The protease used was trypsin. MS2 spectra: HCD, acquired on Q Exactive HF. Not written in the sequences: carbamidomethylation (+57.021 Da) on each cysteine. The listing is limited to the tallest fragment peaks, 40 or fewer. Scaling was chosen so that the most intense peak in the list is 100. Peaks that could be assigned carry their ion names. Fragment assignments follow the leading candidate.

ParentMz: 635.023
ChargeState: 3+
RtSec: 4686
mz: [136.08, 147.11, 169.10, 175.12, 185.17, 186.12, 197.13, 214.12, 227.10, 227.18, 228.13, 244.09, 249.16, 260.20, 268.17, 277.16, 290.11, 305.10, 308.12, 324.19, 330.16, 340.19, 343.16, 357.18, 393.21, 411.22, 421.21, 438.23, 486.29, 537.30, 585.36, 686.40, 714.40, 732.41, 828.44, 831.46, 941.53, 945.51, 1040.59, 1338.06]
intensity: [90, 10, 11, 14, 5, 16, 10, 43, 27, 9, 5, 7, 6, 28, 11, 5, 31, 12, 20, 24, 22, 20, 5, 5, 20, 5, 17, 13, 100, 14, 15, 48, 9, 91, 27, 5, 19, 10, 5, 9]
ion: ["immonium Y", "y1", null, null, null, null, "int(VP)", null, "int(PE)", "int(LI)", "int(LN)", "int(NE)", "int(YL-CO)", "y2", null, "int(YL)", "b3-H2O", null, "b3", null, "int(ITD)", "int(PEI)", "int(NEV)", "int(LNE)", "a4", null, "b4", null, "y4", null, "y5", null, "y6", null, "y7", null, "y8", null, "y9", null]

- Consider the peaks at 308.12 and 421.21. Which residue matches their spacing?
  Peak-to-peak difference 113.09; matches leucine or isoleucine (L/I), residue mass 113.08.

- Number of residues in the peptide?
  The peptide is 17 residues long.

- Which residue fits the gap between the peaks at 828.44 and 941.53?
  Observed difference: 113.09. Matching residue: leucine or isoleucine (L/I). Residue mass: 113.08.

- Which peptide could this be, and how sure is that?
  GSYLITDIVLNEVPEIK
Match confidence: almost certain

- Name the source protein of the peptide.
  Uncharacterized protein (SMACR_01967, A0A8S8ZPQ4), residues 95 to 111.

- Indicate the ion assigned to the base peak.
  m/z: 486.29 | Ion: y4 | Description: the last 4 residues (PEIK), charge 1+

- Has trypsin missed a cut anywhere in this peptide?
  Missed cleavages: none.

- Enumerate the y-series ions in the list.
  y1, y2, y4, y5, y6, y7, y8 and y9.